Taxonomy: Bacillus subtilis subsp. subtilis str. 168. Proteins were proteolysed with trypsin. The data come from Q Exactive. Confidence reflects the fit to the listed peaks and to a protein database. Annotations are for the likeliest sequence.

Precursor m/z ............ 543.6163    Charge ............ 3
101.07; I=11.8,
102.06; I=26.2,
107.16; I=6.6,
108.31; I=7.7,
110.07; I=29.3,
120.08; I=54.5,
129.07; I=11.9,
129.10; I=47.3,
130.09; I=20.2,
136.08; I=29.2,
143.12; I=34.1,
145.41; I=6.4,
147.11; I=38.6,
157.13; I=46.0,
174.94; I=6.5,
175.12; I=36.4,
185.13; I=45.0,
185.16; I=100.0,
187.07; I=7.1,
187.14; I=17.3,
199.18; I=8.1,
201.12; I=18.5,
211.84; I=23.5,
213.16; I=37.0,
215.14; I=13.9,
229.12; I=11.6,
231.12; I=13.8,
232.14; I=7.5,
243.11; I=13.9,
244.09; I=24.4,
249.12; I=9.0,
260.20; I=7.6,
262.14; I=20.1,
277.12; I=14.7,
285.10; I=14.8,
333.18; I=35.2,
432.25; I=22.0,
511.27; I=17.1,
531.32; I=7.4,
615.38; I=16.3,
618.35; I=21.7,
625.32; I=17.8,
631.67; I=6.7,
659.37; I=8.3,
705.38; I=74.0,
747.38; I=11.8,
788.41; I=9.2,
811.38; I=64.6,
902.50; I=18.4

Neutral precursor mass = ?
1627.827 Da, the result of (m/z minus 1.00728) times 3.

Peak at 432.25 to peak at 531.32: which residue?
The distance between the peaks is 99.07, which fits the residue mass of valine (V), 99.07.

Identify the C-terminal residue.
Lysine, i.e. K.

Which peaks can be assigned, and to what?
| m/z | ion |
|---|---|
| 102.06 | imm E |
| 110.07 | imm H |
| 129.10 | y1-H2O |
| 130.09 | y1-NH3 |
| 147.11 | y1 |
| 244.09 | int GGE |
| 262.14 | y2 |
| 285.10 | b2 |
| 333.18 | y3 |
| 432.25 | y4 |
| 511.27 | b4 |
| 531.32 | y5 |
| 618.35 | y6 |
| 625.32 | b6 |
| 705.38 | y7 |
| 747.38 | b8-CH4SO |
| 811.38 | b8 |

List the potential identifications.
HM[+15.9949]LIGGEGLSSVVADK
Certainty: 99%

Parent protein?
Surfactin synthase subunit 1 (srfAA, P27206), residues 719 to 734.

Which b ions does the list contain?
b2, b4, b6 and b8.